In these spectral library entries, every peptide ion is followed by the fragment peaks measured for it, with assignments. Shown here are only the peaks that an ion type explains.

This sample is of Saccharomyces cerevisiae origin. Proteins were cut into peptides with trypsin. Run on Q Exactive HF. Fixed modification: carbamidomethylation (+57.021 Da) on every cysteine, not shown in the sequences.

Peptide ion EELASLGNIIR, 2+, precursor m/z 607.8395
84.045(196) Imm-E-H2O
86.097(1000) Imm-L/I
102.055(160) a1
157.133(73) internal LA-CO
171.113(11) internal LG
172.072(78) internal GN
173.128(118) internal SL-CO
175.119(402) y1
183.113(35) internal SL-H2O
185.128(72) internal LA
200.139(91) internal NI-CO
201.123(97) internal SL
228.134(53) internal NI
231.097(479) a2
241.082(300) b2-H2O
259.092(615) b2
271.176(111) y2-NH3
285.155(201) internal LGN
288.203(119) y2
341.219(12) internal NII
354.165(260) b3-H2O
372.180(56) b3
384.261(35) y3-NH3
398.239(52) internal LGNI
401.287(52) y3
425.206(35) b4-H2O
498.303(55) y4-NH3
512.234(24) b5-H2O
515.330(81) y4
555.323(42) y5-NH3
572.351(674) y5
668.409(11) y6-NH3
685.434(302) y6
754.456(21) y7-H2O
755.444(37) y7-NH3
772.466(741) y7
825.492(44) y8-H2O
843.504(500) y8
938.580(13) y9-H2O
956.587(201) y9
Probability correct: 0.99

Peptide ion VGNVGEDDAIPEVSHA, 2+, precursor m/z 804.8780
129.102(118) a2
157.097(193) b2
209.103(79) y2-H2O
227.114(419) y2
271.140(625) b3
296.135(25) y3-H2O
302.098(125) internal GED
308.160(28) internal PEV-H2O
314.146(394) y3
324.166(49) internal VSH
326.171(160) internal PEV
342.213(113) a4
353.181(64) b4-NH3
370.207(56) b4
413.213(164) y4
550.262(135) internal PEVSH
621.296(89) y6-H2O
639.309(1000) y6
752.392(51) y7
823.430(31) y8
1239.546(53) y12
Probability correct: 0.99

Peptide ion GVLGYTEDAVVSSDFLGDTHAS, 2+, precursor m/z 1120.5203
286.140(191) internal DAV
304.129(241) internal GYT-H2O
310.151(130) internal THA
314.145(1000) y3
322.139(272) internal GYT
327.202(444) b4
334.175(164) internal LGY
346.124(240) internal TED
354.141(126) internal DTH
385.207(132) internal DAVV
411.161(489) internal GDTH
415.193(754) y4
435.222(178) internal LGYT
437.167(184) internal SSDF
530.219(173) y5
569.229(179) y6-H2O
587.242(711) y6
700.327(254) y7
847.391(437) y8
962.428(147) y9
1049.448(268) y10
1136.487(793) y11
1217.544(212) y12-H2O
1235.551(614) y12
Probability correct: 0.99

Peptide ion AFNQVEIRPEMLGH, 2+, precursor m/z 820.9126
120.081(583) Imm-F
156.077(1000) y1
191.118(512) a2
195.088(235) y2-H2O
213.098(623) y2
219.113(233) b2
326.182(118) y3
333.156(123) b3
342.176(59) internal NQV
358.142(66) internal PEM
390.177(31) internal FNQ
444.186(53) b4-NH3
461.212(76) b4
471.220(49) internal NQVE
496.289(25) internal EIRP
560.284(25) b5
683.318(127) y6
839.418(160) y7
952.503(341) y8
958.509(78) b8
1063.535(72) y9-H2O
1081.544(437) y9
1156.608(64) a10
1167.582(25) b10-NH3
1180.616(311) y10
1184.604(193) b10
1287.651(58) a11
1290.664(25) y11-H2O
1291.648(70) y11-NH3
1308.669(84) y11
1315.645(50) b11
1422.711(85) y12
1457.750(146) a13
1485.747(116) b13
Probability correct: 0.99